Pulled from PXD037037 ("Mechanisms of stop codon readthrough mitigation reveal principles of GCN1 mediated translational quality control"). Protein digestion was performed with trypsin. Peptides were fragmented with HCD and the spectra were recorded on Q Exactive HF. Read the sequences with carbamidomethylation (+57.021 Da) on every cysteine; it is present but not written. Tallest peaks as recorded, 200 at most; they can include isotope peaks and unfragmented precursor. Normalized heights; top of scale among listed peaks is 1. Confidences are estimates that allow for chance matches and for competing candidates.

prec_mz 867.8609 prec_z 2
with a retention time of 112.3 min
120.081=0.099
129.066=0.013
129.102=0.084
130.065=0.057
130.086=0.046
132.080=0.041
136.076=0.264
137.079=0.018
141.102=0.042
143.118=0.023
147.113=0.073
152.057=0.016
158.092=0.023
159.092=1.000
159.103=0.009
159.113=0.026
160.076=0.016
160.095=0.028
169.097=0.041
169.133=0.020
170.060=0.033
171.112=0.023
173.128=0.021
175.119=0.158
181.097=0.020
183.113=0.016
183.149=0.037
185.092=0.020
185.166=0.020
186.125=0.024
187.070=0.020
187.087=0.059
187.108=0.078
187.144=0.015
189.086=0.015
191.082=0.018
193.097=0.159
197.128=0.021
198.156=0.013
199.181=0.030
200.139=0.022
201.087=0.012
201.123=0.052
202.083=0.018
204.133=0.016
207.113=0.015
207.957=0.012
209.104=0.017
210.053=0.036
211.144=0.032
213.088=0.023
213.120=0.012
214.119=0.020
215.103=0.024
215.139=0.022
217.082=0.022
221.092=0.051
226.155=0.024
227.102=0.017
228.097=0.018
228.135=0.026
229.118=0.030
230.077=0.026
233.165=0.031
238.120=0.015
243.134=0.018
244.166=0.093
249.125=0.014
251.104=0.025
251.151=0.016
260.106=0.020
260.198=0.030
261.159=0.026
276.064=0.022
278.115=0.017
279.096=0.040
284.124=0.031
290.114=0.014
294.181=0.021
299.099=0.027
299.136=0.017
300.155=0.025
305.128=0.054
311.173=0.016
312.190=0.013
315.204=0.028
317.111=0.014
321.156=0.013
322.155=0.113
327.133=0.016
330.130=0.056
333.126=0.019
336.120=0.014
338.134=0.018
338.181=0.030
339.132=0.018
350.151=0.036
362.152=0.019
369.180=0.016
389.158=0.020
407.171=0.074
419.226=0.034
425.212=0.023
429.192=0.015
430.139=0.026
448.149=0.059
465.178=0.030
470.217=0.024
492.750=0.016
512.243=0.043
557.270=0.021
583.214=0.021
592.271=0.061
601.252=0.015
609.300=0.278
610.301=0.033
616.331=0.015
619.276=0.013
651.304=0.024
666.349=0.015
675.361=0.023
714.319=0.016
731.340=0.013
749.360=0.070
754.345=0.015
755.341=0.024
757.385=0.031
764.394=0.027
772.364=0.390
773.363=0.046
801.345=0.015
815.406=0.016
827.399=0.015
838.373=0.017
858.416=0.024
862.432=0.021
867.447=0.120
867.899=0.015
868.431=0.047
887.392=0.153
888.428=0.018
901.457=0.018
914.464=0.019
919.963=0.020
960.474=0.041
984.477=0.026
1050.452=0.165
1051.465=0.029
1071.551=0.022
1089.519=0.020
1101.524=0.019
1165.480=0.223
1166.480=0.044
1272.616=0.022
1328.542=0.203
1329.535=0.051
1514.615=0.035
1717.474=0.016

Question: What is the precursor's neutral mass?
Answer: Computed: 1733.707 Da. Method: (m/z − 1.00728) × 2.

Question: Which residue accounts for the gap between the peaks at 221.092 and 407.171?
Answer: Here the gap is 186.079, a match for tryptophan (W) with its residue mass of 186.079.

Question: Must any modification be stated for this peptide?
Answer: No, there is none to report.

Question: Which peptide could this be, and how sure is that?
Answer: GYWYDYDYPSSYR, 0.99

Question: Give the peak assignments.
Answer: 136.076 imm(Y), 137.079 imm(Y) iso1, 158.092 y1-NH3, 159.092 imm(W), 175.119 y1, 185.092 int(PS), 193.097 a2, 221.092 b2, 251.104 int(SY), 279.096 int(YD), 321.156 y2-NH3, 322.155 int(YW-CO), 338.134 int(SSY), 338.181 y2, 350.151 int(YW), 389.158 b3-H2O, 407.171 b3, 425.212 y3, 465.178 int(WYD), 512.243 y4, 592.271 y5-NH3, 609.300 y5, 610.301 y5 iso1, 754.345 y6-H2O, 755.341 y6-NH3, 772.364 y6, 773.363 y6 iso1, 887.392 y7, 1050.452 y8, 1165.480 y9, 1166.480 y9 iso1, 1328.542 y10, 1329.535 y10 iso1, 1514.615 y11

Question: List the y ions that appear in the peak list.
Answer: y1, y2, y3, y4, y5, y6, y7, y8, y9, y10 and y11.

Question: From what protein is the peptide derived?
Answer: Uncharacterized protein (CELE_R13H4.2, A5Z2W3, Caenorhabditis elegans), residues 121 to 133.

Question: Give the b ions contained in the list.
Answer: b2 and b3.